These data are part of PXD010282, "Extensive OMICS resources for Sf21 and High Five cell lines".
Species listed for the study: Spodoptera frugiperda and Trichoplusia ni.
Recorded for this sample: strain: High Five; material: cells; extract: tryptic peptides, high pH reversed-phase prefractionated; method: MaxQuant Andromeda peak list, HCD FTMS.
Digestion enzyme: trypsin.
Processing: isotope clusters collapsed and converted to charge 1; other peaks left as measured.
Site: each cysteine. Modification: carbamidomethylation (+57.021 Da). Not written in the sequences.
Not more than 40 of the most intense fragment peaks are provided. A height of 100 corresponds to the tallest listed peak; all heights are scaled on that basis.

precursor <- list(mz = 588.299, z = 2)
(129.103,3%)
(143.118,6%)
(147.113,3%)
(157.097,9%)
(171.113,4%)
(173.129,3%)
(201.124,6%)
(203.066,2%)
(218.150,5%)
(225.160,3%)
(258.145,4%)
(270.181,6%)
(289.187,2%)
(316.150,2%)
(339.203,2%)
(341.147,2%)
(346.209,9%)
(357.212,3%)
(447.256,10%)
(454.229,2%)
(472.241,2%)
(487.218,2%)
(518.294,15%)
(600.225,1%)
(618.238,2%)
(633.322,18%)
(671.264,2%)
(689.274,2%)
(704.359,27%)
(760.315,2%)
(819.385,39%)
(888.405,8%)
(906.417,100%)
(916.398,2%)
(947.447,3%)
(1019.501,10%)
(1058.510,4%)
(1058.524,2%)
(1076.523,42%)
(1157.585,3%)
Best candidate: VGLSDADATGAAK
Certainty: very high, 99%
PTMs: none
Backbone bonds with an ion: 12 of 12
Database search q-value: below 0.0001
Residues whose order the peaks leave open: none
Assigned peaks:
906.417  y10
1076.523  y12
819.385  y9
704.359  y8
633.322  y7
518.294  y6
1019.501  y11
447.256  y5
346.209  y4
157.097  b2
888.405  y10-H2O
270.181  b3
143.118  internal-GL-CO
201.124  y2-NH3
218.150  y2
1058.510  y12-H2O
171.113  internal-GL
258.145  internal-GLS
129.103  a2
147.113  y1
357.212  b4
289.187  y3
203.066  internal-SD
339.203  b4-H2O
316.150  internal-LSD
472.241  b5
454.229  b5-H2O